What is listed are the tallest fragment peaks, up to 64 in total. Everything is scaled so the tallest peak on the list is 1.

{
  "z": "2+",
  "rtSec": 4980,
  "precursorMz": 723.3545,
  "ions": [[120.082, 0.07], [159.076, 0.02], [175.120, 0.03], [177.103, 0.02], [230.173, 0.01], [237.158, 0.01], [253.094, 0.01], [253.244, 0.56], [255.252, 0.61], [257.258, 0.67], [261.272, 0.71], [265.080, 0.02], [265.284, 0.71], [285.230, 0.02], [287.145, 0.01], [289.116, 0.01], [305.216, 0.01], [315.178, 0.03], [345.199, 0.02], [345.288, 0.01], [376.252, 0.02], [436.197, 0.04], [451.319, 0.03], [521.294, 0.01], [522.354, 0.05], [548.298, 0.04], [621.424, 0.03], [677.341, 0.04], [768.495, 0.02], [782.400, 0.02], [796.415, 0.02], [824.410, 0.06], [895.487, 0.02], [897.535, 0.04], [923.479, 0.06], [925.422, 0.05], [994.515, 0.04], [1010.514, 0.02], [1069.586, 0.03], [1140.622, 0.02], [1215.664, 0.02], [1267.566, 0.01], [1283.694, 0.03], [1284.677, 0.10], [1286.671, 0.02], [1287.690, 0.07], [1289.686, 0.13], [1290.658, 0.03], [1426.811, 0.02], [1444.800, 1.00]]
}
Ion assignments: Imm-F (120.08) | y8 (925.42) | y3 (436.20) | y1 (175.12) | b7 (1010.51) | b5 (782.40) | b6 (895.49) | b2 (521.29) | intact tag (305.22)
First choice: (+304.21)-TDGFGLDTC(+57.02)R [good]
Modifications: a TMTpro tag on the N-terminus and carbamidomethylation on C9 | Elemental formula: C54[13C]7H97N15[15N]2O21S | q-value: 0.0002 | Order taken from the database: T1-D2, G3-G5, T8-C9
Probable co-eluting peptide: (+304.21)-AGDEFVAK(+304.21), charge 2, m/z 722.92; its peaks: y1 (451.32) | b3 (548.30) | y3 (621.42) | b4 (677.34) | y4 (768.50) | b5 (824.41) | y5 (897.54) | b6 (923.48) | b7 (994.52) | y7 (1069.59)

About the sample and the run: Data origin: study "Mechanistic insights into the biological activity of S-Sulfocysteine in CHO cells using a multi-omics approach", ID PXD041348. The analysed material came from Cricetulus griseus. Protease for the digest: trypsin. Acquisition instrument: timsTOF Pro.